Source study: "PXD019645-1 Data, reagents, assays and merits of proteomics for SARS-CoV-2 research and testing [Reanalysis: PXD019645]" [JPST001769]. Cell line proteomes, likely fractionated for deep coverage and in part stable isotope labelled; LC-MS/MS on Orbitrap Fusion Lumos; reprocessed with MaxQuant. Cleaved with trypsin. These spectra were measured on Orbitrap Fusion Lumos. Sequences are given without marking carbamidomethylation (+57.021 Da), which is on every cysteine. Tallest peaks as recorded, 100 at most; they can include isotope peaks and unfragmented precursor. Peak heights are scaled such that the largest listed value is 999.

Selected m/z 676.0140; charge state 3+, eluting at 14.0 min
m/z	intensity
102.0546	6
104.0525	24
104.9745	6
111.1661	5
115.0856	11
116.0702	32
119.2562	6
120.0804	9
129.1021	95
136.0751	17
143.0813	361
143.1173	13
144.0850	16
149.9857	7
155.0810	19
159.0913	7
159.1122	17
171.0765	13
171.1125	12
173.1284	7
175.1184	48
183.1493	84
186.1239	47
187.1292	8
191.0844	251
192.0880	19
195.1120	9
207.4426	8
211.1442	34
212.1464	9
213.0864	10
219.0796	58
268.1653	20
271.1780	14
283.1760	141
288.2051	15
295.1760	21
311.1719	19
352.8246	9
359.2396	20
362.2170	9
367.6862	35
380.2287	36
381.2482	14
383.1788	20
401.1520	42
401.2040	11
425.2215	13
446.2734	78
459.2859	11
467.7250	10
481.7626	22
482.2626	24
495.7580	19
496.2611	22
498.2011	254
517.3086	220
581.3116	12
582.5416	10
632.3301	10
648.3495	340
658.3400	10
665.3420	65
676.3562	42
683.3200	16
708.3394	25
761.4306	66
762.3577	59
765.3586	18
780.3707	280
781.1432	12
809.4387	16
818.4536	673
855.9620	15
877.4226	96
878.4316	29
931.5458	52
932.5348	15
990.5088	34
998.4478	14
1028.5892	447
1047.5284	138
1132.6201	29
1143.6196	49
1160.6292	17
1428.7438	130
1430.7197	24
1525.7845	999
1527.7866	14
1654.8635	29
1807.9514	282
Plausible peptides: {"SMPGKPPGMDPIGIMASALR": "50%", "SMPGKPPGMDPLGIMASALR": "50%"}
Observed mass: 2025.020 Da
Fragment ions for the leading candidate:
ion	m/z
imm(M)	104.0525
internal-IG-CO	143.1173
internal-PG	155.0810
internal-IG	171.1125
y1	175.1184
internal-PI-CO	183.1493
internal-GK	186.1239
internal-GK M+1	187.1292
a2	191.0844
a2 M+1	192.0880
internal-PP	195.1120
internal-PI	211.1442
internal-PI M+1	212.1464
internal-DP	213.0864
b2	219.0796
internal-PIG	268.1653
y2-NH3	271.1780
internal-PGK	283.1760
y2	288.2051
y3	359.2396
b8-H2O²⁺	367.6862
internal-PGKP	380.2287
internal-PIGI	381.2482
internal-PGMD	401.1520
y4	446.2734
internal-PPGMD	498.2011
y5	517.3086
y6	648.3495
y7	761.4306
y8	818.4536
y17²⁺	855.9620
y9	931.5458
b10	998.4478
y10	1028.5892
y11	1143.6196
y14	1428.7438
y15	1525.7845
y18	1807.9514